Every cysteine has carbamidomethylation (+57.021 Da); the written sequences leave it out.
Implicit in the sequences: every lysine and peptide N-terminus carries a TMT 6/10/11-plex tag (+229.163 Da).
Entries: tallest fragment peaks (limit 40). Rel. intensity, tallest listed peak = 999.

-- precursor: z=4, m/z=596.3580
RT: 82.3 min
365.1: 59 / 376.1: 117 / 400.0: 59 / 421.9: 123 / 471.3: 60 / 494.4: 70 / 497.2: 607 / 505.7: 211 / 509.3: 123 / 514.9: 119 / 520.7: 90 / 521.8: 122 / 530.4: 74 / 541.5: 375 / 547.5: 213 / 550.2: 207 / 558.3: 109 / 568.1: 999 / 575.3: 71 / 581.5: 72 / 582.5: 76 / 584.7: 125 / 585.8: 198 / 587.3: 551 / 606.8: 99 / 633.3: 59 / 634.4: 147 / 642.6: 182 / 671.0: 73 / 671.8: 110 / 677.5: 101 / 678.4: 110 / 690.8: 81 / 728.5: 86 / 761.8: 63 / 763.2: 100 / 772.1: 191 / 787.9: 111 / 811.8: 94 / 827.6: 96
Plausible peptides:
#1 TQQVLQLQVLQLQQEK, probability 0.99
Mods: only the fixed ones
Molecular formula: C100[13C]8H186N26[15N]2O31
Precursor mass error: -0.8 ppm
Backbone bonds with an ion: 9 of 15
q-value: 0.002
Protein: Leucine zipper putative tumor suppressor 1 (Lzts1, P60853)
Protein positions: 325-340
Organism: Mus musculus
Observed mass: 2381.403 Da
Residues whose order the peaks leave open: T1-Q3, V4-Q6, Q11-L12, Q14-E15
Annotated peaks: 376.1 y1, 558.3 y7^2, 584.7 b8^2, 587.3 b3, 633.3 y3, 634.4 b9^2, 671.8 y9^2, 690.8 b10^2, 728.5 y10^2, 811.8 b12^2

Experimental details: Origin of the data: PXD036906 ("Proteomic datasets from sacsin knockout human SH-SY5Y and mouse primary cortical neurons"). Species: Mus musculus. Protease: trypsin. Which fragmentation method? CID. The fragment scans are low resolution (about ±0.5 m/z).